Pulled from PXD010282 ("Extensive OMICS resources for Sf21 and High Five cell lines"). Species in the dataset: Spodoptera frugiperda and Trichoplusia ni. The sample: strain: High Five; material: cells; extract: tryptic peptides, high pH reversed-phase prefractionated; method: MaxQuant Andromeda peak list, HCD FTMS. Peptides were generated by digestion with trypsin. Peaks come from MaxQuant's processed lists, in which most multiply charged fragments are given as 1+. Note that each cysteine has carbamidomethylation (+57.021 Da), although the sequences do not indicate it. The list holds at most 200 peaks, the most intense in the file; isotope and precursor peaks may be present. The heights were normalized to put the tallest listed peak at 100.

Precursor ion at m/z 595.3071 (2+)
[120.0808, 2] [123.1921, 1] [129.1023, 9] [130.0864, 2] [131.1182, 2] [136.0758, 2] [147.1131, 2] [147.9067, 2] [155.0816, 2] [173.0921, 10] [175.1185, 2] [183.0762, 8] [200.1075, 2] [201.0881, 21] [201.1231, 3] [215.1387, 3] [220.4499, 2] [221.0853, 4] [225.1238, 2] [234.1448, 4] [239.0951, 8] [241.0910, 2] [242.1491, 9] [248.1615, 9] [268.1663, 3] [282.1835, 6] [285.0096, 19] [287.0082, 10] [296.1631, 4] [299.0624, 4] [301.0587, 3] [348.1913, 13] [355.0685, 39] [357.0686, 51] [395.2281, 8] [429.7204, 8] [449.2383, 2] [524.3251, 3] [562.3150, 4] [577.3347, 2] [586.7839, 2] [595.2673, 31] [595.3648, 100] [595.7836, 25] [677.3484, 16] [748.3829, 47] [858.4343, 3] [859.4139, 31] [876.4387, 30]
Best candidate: EAIQADTLNSK
Confidence: 99%
Also possible: none close
Modifications: none
Formula: C49H84N14O20
Calculated monoisotopic mass: 1188.5986 Da
Mass error: +0.9 ppm
Share of listed intensity explained: 39%
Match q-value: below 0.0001
Protein's organism: Trichoplusia ni
Order not fixed by the main ion series: E1-A2, T7-L8
Matched peaks: 147.1131 = y1+; 234.1448 = y2+; 348.1913 = y3+; 562.3150 = y5+; 677.3484 = y6+; 748.3829 = y7+; 876.4387 = y8+; 201.0881 = b2+; 129.1023 = y1-H2O+; 130.0864 = y1-NH3+; 858.4343 = y8-H2O+; 859.4139 = y8-NH3+; 429.7204 = y8-H2O++; 183.0762 = b2-H2O+; 296.1631 = b3-H2O+; 173.0921 = a2+; 586.7839 = precursor-NH3++; 215.1387 = internal TL; 242.1491 = internal IQ